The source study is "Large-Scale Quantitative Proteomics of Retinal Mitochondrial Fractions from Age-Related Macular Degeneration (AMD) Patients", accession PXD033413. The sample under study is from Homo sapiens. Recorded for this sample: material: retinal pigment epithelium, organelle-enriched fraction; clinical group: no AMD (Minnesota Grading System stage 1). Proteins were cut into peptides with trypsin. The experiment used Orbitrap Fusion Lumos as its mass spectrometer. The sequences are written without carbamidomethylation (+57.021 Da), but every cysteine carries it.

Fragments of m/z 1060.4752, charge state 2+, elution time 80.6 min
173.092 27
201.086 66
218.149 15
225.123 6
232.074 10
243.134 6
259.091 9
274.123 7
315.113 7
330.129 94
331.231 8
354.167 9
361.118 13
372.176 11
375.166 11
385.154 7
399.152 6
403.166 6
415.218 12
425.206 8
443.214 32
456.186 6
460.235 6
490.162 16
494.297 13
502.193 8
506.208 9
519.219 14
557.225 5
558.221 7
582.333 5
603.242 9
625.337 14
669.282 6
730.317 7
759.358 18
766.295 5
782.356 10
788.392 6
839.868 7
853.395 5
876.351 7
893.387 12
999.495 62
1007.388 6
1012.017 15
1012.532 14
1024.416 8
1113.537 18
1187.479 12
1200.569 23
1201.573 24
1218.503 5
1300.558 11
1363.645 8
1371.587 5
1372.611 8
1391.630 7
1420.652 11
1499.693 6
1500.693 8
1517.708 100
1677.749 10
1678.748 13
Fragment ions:
173.092	a2
201.086	b2
218.149	y2
225.123	internal-EL-H2O
243.134	internal-EL
259.091	internal-EE
274.123	internal-LC
315.113	internal-CPG
330.129	b3
331.231	y3
354.167	internal-EEL-H2O
372.176	internal-EEL
375.166	internal-PNY
385.154	internal-ELC-H2O
403.166	internal-ELC
415.218	a4
425.206	b4-H2O
443.214	b4
494.297	y4
506.208	internal-PNYM
519.219	internal-PGYSN
603.242	b5
625.337	y5
759.358	y13 2+
782.356	internal-PNYMYL
788.392	y6
999.495	y8
1113.537	y9
1200.569	y10
1201.573	y10 iso1
1218.503	b11
1363.645	y11
1420.652	y12
1499.693	y13-H2O
1500.693	y13-NH3
1517.708	y13
1677.749	y14
1678.748	y14 iso1
Best candidate: AEELCPGYSNPNYMYLAK
Confidence in the match: near certain
Alternative assignments: none in contention
Monoisotopic mass: 2118.9391 Da | Matched intensity: 77% | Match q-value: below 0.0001 | Protein: Regulator of microtubule dynamics protein 2 (RMDN2, Q96LZ7) | Position in protein: 349-366 | Taxon: Homo sapiens